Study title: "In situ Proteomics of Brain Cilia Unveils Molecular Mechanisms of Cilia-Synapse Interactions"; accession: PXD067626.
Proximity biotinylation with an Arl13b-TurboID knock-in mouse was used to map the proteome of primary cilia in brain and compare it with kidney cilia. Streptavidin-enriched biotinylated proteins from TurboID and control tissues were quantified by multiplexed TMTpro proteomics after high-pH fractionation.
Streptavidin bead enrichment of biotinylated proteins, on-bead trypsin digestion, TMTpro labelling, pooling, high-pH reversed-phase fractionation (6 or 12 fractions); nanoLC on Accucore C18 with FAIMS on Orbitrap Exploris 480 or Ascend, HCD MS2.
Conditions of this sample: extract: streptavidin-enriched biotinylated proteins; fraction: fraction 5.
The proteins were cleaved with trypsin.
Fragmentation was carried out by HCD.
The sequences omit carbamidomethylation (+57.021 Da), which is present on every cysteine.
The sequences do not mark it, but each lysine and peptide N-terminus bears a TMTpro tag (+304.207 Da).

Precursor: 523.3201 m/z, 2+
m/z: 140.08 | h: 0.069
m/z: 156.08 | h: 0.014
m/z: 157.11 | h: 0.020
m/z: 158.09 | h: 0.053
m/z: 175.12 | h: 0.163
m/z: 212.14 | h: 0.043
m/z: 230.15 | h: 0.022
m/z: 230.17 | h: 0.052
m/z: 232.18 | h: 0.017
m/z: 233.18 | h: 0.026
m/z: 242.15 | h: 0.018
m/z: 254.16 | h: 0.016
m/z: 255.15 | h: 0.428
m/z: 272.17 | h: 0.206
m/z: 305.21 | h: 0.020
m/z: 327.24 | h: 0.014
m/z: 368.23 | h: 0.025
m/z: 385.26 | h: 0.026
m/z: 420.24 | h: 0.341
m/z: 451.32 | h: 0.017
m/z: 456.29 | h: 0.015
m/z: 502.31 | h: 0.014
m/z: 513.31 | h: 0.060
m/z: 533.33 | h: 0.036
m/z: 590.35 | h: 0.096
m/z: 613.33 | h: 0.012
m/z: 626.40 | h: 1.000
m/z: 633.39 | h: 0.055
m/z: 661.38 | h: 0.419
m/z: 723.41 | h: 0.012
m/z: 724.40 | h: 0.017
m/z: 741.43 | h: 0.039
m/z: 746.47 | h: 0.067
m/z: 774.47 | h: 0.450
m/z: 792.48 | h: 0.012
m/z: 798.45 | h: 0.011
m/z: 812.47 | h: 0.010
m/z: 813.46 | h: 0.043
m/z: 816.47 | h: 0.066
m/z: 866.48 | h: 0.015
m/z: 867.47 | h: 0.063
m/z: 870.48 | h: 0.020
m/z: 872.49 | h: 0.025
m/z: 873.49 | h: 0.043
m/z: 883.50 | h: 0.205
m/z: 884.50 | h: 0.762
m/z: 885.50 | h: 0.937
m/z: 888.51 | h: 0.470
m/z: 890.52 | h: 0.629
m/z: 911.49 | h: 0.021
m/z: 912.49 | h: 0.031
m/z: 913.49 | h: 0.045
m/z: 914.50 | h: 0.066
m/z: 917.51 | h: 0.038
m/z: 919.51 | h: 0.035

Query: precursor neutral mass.
Subtract 1.00728 from the m/z and multiply the result by 2: 1044.626 Da.

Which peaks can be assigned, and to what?
157.11 = y_1-H2O, 158.09 = y_1-NH3, 175.12 = y_1, 242.15 = int(IGA), 254.16 = y_2-H2O, 255.15 = y_2-NH3, 272.17 = y_2, 305.21 = tag ion, 368.23 = y_3-NH3, 385.26 = y_3, 420.24 = b_1, 456.29 = y_4, 513.31 = y_5, 533.33 = b_2, 590.35 = b_3, 626.40 = y_6, 633.39 = a_4, 661.38 = b_4, 746.47 = a_5, 774.47 = b_5

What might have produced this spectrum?
DIGAIPR
Est. probability: 0.99